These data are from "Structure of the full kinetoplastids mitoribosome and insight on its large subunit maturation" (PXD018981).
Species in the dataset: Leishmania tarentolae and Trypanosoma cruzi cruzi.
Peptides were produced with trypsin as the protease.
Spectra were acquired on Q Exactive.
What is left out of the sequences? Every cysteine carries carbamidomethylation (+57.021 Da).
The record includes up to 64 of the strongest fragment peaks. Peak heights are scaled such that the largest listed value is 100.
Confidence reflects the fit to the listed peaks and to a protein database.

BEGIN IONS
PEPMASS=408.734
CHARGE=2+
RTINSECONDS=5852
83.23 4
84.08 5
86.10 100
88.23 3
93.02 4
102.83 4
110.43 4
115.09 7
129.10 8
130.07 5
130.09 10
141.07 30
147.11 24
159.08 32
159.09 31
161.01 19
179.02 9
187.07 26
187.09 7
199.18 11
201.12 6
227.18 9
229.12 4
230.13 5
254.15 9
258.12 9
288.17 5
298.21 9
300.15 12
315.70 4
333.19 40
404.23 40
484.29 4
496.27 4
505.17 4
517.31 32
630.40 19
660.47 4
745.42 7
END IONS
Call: ADLLAWK
Reliability: secure, 99%
Formula: C39H61N9O10; Calculated monoisotopic mass: 815.4541 Da; Bonds covered: 6 of 6; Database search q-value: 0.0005; Order not fixed by the main ion series: none
Explained peaks:
| m/z | ion |
|---|---|
| 84.08 | imm. K-NH3 |
| 86.10 | imm. L/I |
| 129.10 | y1-H2O |
| 130.09 | y1-NH3 |
| 147.11 | y1 |
| 159.08 | a2 |
| 159.09 | imm. W |
| 187.07 | b2 |
| 199.18 | int LL-CO |
| 201.12 | int DL-CO |
| 227.18 | int LL |
| 229.12 | int DL |
| 230.13 | int AW-CO |
| 258.12 | int AW |
| 298.21 | int LLA |
| 300.15 | b3 |
| 315.70 | y5 2+ |
| 333.19 | y2 |
| 404.23 | y3 |
| 484.29 | int LLAW |
| 517.31 | y4 |
| 630.40 | y5 |
| 745.42 | y6 |